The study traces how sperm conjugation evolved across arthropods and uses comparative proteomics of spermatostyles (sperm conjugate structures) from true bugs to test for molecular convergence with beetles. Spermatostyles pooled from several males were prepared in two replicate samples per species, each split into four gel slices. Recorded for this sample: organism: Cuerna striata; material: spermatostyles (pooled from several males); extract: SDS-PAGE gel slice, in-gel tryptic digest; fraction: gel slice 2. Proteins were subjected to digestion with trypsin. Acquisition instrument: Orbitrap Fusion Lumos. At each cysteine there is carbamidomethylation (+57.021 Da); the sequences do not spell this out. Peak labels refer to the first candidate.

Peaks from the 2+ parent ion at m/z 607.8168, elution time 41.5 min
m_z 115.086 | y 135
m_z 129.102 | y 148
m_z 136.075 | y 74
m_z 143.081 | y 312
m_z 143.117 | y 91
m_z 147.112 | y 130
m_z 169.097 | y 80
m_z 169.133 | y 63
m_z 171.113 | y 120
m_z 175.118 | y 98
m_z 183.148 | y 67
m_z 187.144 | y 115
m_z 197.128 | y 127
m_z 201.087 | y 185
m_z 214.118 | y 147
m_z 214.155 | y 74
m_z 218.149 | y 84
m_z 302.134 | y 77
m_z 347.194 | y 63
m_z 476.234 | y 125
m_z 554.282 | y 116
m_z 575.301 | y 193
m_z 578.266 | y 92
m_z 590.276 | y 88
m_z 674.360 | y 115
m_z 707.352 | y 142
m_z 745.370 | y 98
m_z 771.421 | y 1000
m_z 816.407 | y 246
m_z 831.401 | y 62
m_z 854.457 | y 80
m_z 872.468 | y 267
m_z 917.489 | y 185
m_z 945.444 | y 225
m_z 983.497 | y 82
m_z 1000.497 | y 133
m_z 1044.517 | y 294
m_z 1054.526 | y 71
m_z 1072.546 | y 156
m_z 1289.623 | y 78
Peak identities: 175.118 is y1; 745.370 is y6; 816.407 is y7; 945.444 is y8; 1044.517 is y9; 171.113 is b2; 143.117 is a2
First choice: AVVEAANHFTR
Reliability: 0.99
Elemental formula: C53H83N17O16 | Calculated monoisotopic mass: 1213.6204 Da | Error: -1.1 ppm | Protein match: NAD(P) transhydrogenase, mitochondrial (g.39551, A0A1B6FCA9) | Protein positions: 184-194 | Order taken from the database: A1-V2, A6-T10